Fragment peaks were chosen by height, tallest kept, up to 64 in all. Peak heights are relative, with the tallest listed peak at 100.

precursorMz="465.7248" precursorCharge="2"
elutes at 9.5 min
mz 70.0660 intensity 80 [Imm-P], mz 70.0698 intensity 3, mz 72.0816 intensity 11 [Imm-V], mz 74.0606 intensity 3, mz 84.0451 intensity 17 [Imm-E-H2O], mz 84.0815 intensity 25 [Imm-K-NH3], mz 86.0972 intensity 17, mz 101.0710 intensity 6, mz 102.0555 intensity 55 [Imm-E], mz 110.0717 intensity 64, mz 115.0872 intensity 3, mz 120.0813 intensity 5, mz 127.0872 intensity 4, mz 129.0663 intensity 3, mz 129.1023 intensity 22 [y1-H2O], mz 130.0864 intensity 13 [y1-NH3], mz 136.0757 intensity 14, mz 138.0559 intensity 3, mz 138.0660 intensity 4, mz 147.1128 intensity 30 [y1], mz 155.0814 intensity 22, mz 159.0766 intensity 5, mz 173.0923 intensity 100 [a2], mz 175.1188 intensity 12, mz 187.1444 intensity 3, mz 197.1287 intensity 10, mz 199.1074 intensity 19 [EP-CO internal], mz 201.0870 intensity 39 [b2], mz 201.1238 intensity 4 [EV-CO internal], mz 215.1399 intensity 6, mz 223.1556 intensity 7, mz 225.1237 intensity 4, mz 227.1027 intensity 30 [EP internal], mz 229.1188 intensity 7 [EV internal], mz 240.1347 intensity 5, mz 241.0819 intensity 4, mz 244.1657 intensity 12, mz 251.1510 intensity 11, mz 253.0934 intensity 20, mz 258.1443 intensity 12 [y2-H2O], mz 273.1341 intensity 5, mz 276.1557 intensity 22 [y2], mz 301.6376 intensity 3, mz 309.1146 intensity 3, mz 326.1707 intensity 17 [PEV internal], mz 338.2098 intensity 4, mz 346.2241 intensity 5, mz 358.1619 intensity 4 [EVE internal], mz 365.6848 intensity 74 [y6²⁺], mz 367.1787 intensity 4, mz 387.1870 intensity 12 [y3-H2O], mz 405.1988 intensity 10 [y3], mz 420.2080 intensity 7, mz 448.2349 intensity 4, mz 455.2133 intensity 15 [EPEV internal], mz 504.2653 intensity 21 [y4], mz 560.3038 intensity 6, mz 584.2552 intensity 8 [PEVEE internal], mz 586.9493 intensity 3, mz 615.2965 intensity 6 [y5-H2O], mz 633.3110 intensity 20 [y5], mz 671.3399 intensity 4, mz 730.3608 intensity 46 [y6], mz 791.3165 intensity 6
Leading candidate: AEPEVEEK, confident
Mods: none | Matched intensity: 70% | Bonds covered: 6 of 7 | Residues whose order the peaks leave open: A1-E2

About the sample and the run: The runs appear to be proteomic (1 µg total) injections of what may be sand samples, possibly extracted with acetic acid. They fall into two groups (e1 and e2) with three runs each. The peptides result from digestion with trypsin. Fragmentation used: HCD.